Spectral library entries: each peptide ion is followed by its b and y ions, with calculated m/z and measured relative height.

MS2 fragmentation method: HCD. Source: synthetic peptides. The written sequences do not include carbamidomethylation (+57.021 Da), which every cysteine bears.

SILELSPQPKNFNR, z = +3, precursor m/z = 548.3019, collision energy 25
201.123	230	b2
314.207	50	b3
443.250	40	b4
500.770	150	y8²⁺
544.286	210	y9²⁺
600.828	370	y10²⁺
665.349	420	y11²⁺
721.891	999	y12²⁺
775.421	50	y6
1000.532	30	y8

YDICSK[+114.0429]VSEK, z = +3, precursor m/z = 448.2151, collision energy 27
147.113	490	y1
276.155	220	y2
279.098	679	b2
352.701	60	y5²⁺
363.187	979	y3
392.182	170	b3
396.217	160	y6²⁺
462.256	999	y4
476.232	649	y7²⁺
532.774	500	y8²⁺
552.212	100	b4
590.287	270	y9²⁺
704.394	190	y5
791.426	739	y6
951.456	819	y7

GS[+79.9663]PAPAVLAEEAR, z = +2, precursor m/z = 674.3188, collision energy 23
175.119	10	y1
225.027	10	b2
246.156	30	y2
375.199	20	y3
393.117	260	b4
478.264	130	y9²⁺
504.241	30	y4
561.207	20	b6
562.309	370	y11²⁺
575.278	90	y5
645.808	10	y12²⁺
660.275	40	b7
688.362	200	y6
773.359	20	b8
787.431	70	y7
858.468	30	y8
955.521	999	y9
1026.558	60	y10

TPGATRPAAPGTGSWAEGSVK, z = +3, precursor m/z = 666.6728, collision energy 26
147.113	64	y1
199.108	205	b2
246.181	26	y2
256.129	64	b3
327.166	64	b4
333.213	13	y3
388.701	26	y7²⁺
390.235	77	y4
412.225	115	b9²⁺
432.217	13	y8²⁺
460.751	38	b10²⁺
489.262	115	b11²⁺
511.251	13	y10²⁺
519.277	64	y5
539.786	90	b12²⁺
568.296	51	b13²⁺
584.315	26	b6
588.288	628	y12²⁺
590.314	179	y6
611.812	77	b14²⁺
623.807	38	y13²⁺
704.852	26	b15²⁺
707.852	26	y15²⁺
740.371	26	b16²⁺
752.405	38	b8
776.394	128	y7
785.902	38	y16²⁺
804.892	26	b17²⁺
823.442	384	b9
836.426	231	y17²⁺
863.426	103	y8
871.945	103	y18²⁺
900.455	999	y19²⁺
920.447	179	y9
948.982	167	y20²⁺
977.516	51	b11
1021.495	64	y10
1078.516	103	y11
1135.585	13	b13
1175.569	77	y12
1222.617	13	b14

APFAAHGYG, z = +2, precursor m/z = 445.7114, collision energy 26
169.097	170	b2
239.103	50	y2
296.124	20	y3
298.153	10	b6²⁺
316.166	50	b3
326.664	20	b7²⁺
361.666	20	y7²⁺
387.203	30	b4
408.195	20	b8²⁺
410.193	999	y8²⁺
433.183	100	y4
504.220	60	y5
575.257	230	y6
652.320	30	b7
722.326	519	y7
819.378	100	y8

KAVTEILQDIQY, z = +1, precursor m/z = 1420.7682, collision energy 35
200.139	30	b2
299.208	230	b3
310.140	60	y2
400.255	130	b4
423.224	20	y3
529.298	529	b5
642.382	999	b6
755.466	669	b7
779.393	20	y6
883.525	300	b8
998.552	719	b9
1111.636	260	b10
1239.694	110	b11

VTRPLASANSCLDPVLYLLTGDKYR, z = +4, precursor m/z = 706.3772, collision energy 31
175.119	140	y1
201.123	130	b2
319.703	30	b6²⁺
338.182	40	y2
357.224	170	b3
363.219	70	b7²⁺
370.190	30	y6²⁺
398.737	70	b8²⁺
426.732	40	y7²⁺
455.759	110	b9²⁺
466.277	180	y3
479.942	140	y12³⁺
483.274	40	y8²⁺
499.275	320	b10²⁺
564.806	80	y9²⁺
567.361	150	b5
579.290	30	b11²⁺
581.304	70	y4
609.322	50	y15³⁺
621.348	250	y10²⁺
638.326	160	y5
638.398	210	b6
670.882	70	y11²⁺
676.347	50	y17³⁺
693.346	60	b13²⁺
719.409	999	y12²⁺
725.430	360	b7
739.373	490	y6
776.922	669	y13²⁺
791.406	20	b15²⁺
796.468	549	b8
833.464	410	y14²⁺
852.457	460	y7
908.478	20	y24³⁺
910.510	320	b9
913.479	200	y15²⁺
929.480	20	b17²⁺
956.995	150	y16²⁺
965.541	340	y8
997.543	130	b10
1014.017	30	y17²⁺
1049.536	50	y18²⁺
1128.605	380	y9
1157.573	50	b11
1241.689	230	y10
1340.757	30	y11
1437.810	120	y12
1552.837	50	y13

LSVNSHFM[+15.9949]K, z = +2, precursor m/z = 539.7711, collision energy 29
147.113	160	y1
201.123	579	b2
294.148	210	y2
300.192	20	b3
333.157	10	y5²⁺
390.179	240	y6²⁺
414.235	40	b4
439.713	669	y7²⁺
441.217	270	y3
483.229	999	y8²⁺
501.267	20	b5
578.276	220	y4
638.326	80	b6
665.308	430	y5
779.350	949	y6
785.394	100	b7
878.419	579	y7
932.429	90	b8
965.451	639	y8

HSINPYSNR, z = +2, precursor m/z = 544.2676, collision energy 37
175.119	240	y1
225.098	909	b2
289.162	30	y2
318.659	30	y5²⁺
338.182	90	b3
376.194	80	y3
452.225	140	b4
539.257	80	y4
636.310	829	y5
750.353	579	y6
863.437	719	y7
950.469	999	y8

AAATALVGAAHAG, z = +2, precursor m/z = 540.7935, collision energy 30
143.081	390	b2
147.076	10	y2
214.119	260	b3
284.135	370	y3
291.653	10	y7²⁺
315.166	260	b4
348.195	20	y8²⁺
355.172	150	y4
386.203	230	b5
426.210	110	y5
483.231	999	y6
499.287	160	b6
582.299	809	y7
598.356	60	b7
695.383	649	y8
726.414	10	b9
766.421	460	y9
867.468	290	y10
938.505	160	y11
1009.543	10	y12

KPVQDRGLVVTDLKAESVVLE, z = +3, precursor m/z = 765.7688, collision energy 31
148.060	460	y1
226.155	70	b2
261.145	999	y2
325.223	30	b3
360.213	60	y3
447.761	50	b8²⁺
497.296	150	b9²⁺
546.830	170	b10²⁺
568.309	60	b5
597.354	90	b11²⁺
654.867	320	b12²⁺
711.409	420	b13²⁺
724.410	10	b6
775.457	170	b14²⁺
810.975	160	b15²⁺
874.488	20	y8
875.497	200	b16²⁺
894.516	30	b8
919.013	100	b17²⁺
968.547	410	b18²⁺
987.572	20	y9
993.584	60	b9
1018.081	519	b19²⁺
1035.576	20	y19²⁺
1074.623	70	b20²⁺
1084.102	60	y20²⁺
1092.652	60	b10
1193.700	20	b11
1203.647	20	y11
1308.727	70	b12
1421.811	60	b13